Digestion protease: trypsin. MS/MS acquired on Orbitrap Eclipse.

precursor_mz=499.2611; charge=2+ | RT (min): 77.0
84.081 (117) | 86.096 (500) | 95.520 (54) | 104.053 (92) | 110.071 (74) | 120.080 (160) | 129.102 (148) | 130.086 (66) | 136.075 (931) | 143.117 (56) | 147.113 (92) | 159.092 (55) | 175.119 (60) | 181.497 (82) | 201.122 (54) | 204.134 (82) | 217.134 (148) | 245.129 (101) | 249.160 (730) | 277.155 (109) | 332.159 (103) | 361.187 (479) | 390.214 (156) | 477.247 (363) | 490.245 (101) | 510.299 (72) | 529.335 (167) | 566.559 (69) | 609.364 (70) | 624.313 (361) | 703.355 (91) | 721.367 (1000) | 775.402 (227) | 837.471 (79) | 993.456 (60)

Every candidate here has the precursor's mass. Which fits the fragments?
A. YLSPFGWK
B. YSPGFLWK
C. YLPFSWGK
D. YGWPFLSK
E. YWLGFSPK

C
Ion matches (b and y): 5 for A, 1 for B, 8 for C, 1 for D and 1 for E.

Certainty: secure
Peaks accounted for:
84.081 Imm-K-NH3
86.096 Imm-L/I
120.080 Imm-F
129.102 y1-H2O
130.086 y1-NH3
136.075 Imm-Y
147.113 y1
159.092 Imm-W
204.134 y2
217.134 internal PF-CO
245.129 internal PF
249.160 a2
277.155 b2
332.159 internal PFS
361.187 y6 2+
390.214 y3
477.247 y4
624.313 y5
703.355 y6-H2O
721.367 y6